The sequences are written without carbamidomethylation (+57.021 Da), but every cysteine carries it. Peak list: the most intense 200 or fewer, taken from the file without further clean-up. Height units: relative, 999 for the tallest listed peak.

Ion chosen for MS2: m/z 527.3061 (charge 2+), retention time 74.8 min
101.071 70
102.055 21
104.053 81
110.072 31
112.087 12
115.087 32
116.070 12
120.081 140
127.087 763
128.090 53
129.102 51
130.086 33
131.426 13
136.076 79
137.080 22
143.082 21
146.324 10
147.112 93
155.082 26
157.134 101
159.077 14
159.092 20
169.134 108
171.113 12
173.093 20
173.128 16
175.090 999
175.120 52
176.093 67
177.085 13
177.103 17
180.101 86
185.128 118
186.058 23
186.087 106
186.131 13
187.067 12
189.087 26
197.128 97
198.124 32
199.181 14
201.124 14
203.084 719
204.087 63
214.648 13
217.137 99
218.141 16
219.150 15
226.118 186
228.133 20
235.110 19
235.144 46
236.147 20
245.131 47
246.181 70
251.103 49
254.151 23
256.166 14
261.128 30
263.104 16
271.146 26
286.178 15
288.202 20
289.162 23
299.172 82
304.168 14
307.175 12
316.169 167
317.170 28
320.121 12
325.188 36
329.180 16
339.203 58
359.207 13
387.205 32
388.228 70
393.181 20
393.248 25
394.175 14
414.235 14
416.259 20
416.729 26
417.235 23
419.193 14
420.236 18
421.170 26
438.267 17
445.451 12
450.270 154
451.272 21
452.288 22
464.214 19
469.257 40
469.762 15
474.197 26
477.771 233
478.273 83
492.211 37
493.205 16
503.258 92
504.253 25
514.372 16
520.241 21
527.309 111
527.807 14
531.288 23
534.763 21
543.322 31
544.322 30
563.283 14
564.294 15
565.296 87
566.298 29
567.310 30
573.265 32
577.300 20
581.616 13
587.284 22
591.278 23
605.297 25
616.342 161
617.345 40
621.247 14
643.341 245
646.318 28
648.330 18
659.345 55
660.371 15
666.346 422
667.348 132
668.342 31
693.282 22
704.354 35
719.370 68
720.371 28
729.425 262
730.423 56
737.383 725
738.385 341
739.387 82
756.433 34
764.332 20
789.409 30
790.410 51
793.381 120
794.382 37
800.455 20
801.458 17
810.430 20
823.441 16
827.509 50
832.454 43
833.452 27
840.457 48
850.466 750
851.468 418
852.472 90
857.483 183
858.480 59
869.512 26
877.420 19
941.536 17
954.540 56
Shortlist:
  VPQLLDVNR 50%
  VPQLIDVNR 50%
The I/L forms fit the peaks equally well.
Matched peaks for the leading candidate: 175.120 y1, 289.162 y2, 388.228 y3, 503.258 y4, 616.342 y5, 729.425 y6, 857.483 y7, 954.540 y8, 477.771 y8++, 197.128 b2, 325.188 b3, 438.267 b4, 840.457 y7-NH3, 420.236 y7-H2O++, 469.257 y8-NH3++, 307.175 b3-H2O, 169.134 a2, 527.309 parent++, 101.071 Imm-Q, 112.087 Imm-R-NH3, 469.762 y8-NH3++ M+1, 478.273 y8++ M+1, 527.807 parent++ M+1, 617.345 y5 M+1, 730.423 y6 M+1, 858.480 y7 M+1
Likely co-fragmented peptide: AMLATDGFVK, 2+, precursor 526.78. Ions: 147.112 y1, 203.084 b2, 246.181 y2, 316.169 b3, 387.205 b4, 393.248 y3, 450.270 y4, 565.296 y5, 666.346 y6, 737.383 y7, 850.466 y8

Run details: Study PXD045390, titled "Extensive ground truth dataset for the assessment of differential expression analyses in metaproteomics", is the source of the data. Protein digestion was performed with trypsin. Tandem mass spectra were obtained on Orbitrap Exploris 480 by means of HCD fragmentation.